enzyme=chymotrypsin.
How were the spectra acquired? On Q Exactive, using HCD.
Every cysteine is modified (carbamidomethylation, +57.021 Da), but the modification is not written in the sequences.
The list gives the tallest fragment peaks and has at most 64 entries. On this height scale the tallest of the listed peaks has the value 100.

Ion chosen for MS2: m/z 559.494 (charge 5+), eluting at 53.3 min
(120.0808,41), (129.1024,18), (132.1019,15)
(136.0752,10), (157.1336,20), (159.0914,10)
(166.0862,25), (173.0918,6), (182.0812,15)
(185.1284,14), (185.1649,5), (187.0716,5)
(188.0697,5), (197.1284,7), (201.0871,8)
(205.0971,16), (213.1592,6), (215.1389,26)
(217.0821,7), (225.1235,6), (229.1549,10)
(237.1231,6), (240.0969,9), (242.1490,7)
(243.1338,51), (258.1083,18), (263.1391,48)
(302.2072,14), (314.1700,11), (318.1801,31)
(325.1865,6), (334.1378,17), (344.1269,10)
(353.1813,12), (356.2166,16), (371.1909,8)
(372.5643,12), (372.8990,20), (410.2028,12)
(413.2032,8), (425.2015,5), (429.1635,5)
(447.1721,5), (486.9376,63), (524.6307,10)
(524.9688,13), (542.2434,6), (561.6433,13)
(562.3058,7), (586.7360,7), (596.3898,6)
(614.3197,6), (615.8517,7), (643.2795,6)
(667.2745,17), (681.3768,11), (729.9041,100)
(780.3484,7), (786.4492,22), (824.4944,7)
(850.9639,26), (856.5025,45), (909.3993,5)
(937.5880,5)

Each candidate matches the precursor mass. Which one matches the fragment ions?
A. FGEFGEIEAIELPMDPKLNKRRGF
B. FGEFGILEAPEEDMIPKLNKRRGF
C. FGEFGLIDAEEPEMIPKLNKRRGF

A.

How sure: confident
Peak labels: 120.08 imm. F, 166.09 y1, 205.10 b2, 314.17 internal-IEA, 334.14 b3, 344.13 internal-PMD, 356.22 internal-IEL, 372.56 y9^3+, 486.94 y12^3+, 524.63 y13^3+, 524.97 y13^3+ isotope, 615.85 y10^2+, 667.27 b6, 681.38 y11^2+, 729.90 y12^2+, 780.35 b7, 786.45 y13^2+, 850.96 y14^2+, 909.40 b8